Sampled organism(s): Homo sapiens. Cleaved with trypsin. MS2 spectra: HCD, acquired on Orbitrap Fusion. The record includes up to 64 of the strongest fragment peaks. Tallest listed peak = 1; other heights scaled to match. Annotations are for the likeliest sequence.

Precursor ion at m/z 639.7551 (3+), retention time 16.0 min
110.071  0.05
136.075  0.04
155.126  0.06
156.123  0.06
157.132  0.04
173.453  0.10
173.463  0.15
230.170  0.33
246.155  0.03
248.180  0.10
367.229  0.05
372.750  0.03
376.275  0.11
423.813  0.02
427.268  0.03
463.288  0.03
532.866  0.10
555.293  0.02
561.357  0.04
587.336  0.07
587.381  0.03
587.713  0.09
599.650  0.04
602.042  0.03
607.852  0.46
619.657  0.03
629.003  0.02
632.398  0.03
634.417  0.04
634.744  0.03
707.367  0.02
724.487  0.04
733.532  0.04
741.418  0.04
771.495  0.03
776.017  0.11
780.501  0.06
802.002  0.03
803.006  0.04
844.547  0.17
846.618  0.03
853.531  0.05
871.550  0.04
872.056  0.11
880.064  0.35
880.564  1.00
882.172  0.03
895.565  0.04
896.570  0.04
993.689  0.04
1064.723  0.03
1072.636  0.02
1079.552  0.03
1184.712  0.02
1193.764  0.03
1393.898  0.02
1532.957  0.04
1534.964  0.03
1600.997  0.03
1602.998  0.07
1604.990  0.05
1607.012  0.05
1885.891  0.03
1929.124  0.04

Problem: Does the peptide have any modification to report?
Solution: Modified: yes (a TMT 6/10/11-plex tag on the N-terminus, a TMT 6/10/11-plex tag on K2, a TMT 6/10/11-plex tag on K7 and a TMT 6/10/11-plex tag on K8).

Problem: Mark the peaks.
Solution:
376.275	y1 +K[TMT6plex]
733.532	y2 +K[TMT6plex]
846.618	y3 +L
423.813	y3(2+)
993.689	y4 +F
1064.723	y5 +A
532.866	y5(2+)
1193.764	y6 +E
776.017	y7(2+) +K[TMT6plex]
367.229	b1 +[TMT6plex]-H
724.487	b2 +K[TMT6plex]
853.531	b3 +E
427.268	b3(2+)
1184.712	b6 +AFL
771.495	b7(2+) +K[TMT6plex]
110.071	immonium H
230.170	intact tag

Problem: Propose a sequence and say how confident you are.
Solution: {"[TMT6plex]-HK[TMT6plex]EAFLK[TMT6plex]K[TMT6plex]": "99%"}

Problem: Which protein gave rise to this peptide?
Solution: Dihydrolipoyllysine-residue succinyltransferase component of 2-oxoglutarate dehydrogenase complex, mitochondrial (DLST, P36957), residues 266 to 273.

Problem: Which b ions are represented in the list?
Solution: b1, b2, b3, b6 and b7.

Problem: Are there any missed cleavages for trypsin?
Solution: 2, located after K2 and K7.